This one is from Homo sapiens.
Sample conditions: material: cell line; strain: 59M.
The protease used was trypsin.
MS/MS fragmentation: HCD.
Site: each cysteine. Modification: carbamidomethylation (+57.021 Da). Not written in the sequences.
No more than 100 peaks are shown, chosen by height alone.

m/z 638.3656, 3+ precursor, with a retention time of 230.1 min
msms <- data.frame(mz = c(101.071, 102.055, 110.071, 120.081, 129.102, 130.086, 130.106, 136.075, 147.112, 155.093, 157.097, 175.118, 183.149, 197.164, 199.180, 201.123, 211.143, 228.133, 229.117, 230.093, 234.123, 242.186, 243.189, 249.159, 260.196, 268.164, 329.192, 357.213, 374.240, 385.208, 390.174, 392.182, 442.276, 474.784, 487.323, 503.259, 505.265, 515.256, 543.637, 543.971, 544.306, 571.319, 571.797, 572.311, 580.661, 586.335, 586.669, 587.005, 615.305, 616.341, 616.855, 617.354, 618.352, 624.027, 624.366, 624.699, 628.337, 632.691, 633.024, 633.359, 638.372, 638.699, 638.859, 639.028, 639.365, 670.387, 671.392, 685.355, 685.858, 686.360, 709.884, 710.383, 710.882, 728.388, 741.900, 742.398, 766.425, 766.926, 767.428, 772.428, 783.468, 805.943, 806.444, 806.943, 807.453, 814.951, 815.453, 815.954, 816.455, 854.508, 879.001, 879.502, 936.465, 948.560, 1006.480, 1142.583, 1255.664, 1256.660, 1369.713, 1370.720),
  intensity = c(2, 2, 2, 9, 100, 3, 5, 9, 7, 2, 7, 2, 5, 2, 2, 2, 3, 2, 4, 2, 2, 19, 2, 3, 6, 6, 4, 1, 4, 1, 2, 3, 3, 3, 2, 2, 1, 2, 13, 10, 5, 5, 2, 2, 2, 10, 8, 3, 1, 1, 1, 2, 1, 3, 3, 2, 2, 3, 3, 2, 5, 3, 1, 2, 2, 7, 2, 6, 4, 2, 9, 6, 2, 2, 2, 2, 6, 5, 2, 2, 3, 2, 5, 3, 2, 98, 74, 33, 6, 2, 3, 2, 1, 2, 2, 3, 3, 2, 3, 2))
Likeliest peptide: [+43.0058]-LKPLGEAEREFILNLK
Confidence in the match: near certain
Not ruled out: nothing close
Modifications: carbamylation on the N-terminus
Calculated mass: 1912.0782 Da
Bonds covered: 9 of 15
From protein: Neurolysin, mitochondrial (NLN, Q9BYT8)
Protein positions: 326-341
Protein's organism: Homo sapiens
Precursor neutral mass: 1912.075 Da
Residues the ladder does not order: G5-E6, A7-I12
Peaks accounted for:
  147.112 y_1
  260.196 y_2
  374.240 y_3
  487.323 y_4
  616.855 y_10^2
  709.884 y_12^2
  766.425 y_13^2
  814.951 y_14^2
  543.637 y_14^3
  879.001 y_15^2
  586.335 y_15^3
  157.097 b_1
  130.086 y_1-17
  242.186 y_2-18
  357.213 y_3-17
  805.943 y_14-18^2
  806.444 y_14-17^2
  268.164 b_2-17
  129.102 a_1
  632.691 parent-17^3
  183.149 internal PL-28
  211.143 internal PL
  228.133 internal LN
  102.055 imm(E)
  120.081 imm(F)
  130.106 a_1 isotope
  243.189 y_2-18 isotope
  543.971 y_14^3 isotope
  544.306 y_14^3 2nd isotope
  586.669 y_15^3 isotope
  587.005 y_15^3 2nd isotope
  617.354 y_10^2 isotope
  633.024 parent-17^3 isotope
  633.359 parent-17^3 2nd isotope
  710.383 y_12^2 isotope
  710.882 y_12^2 2nd isotope
  766.926 y_13^2 isotope
  767.428 y_13^2 2nd isotope
  806.943 y_14-17^2 isotope
  815.453 y_14^2 isotope
  815.954 y_14^2 2nd isotope
  816.455 y_14^2 3rd isotope
  879.502 y_15^2 isotope